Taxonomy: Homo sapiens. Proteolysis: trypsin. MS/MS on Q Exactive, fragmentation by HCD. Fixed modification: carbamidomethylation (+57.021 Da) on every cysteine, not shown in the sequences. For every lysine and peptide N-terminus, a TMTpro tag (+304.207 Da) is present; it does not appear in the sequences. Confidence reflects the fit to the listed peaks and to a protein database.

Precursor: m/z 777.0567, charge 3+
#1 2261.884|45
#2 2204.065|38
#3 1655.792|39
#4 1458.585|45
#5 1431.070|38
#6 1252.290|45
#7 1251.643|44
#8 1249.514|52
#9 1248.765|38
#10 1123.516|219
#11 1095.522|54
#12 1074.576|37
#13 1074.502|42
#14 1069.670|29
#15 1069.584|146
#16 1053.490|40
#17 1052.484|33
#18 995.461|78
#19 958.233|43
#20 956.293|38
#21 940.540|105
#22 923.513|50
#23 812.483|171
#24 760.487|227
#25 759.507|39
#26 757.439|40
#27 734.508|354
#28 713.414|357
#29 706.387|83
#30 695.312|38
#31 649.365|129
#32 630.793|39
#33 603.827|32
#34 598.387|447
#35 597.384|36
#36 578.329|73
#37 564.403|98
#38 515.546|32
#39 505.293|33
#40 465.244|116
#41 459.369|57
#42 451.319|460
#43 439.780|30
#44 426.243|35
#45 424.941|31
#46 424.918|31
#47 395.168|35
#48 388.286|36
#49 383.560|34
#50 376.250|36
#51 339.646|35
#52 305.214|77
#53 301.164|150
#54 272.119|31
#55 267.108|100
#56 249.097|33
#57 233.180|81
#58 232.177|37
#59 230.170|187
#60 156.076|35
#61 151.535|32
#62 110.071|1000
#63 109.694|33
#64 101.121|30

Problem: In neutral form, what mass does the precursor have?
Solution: M = (m/z − 1.00728) × 3 = 2328.148 Da.

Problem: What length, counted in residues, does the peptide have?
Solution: The peptide has 15 residues.

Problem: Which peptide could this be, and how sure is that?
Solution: CLAGCEGAHEQVDFK, probability 99%

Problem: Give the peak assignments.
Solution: 110.07 immonium H; 249.10 int HE-18; 267.11 int HE; 305.21 cleaved tag; 395.17 int HEQ; 451.32 y1; 465.24 b1; 578.33 b2; 598.39 y2; 603.83 y7^2; 630.79 b9^2; 649.37 b3; 695.31 b10^2; 706.39 b4; 713.41 y3; 812.48 y4; 923.51 y5-17; 940.54 y5; 995.46 b6; 1052.48 b7; 1053.49 b7 iso1; 1069.58 y6; 1095.52 a8; 1123.52 b8

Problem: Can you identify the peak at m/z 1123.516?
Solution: You are looking at b8 at m/z 1123.516, which corresponds to the first 8 residues (CLAGCEGA), charge 1+.

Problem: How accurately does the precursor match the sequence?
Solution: The computed m/z is 777.0569; the error is therefore -0.2 ppm.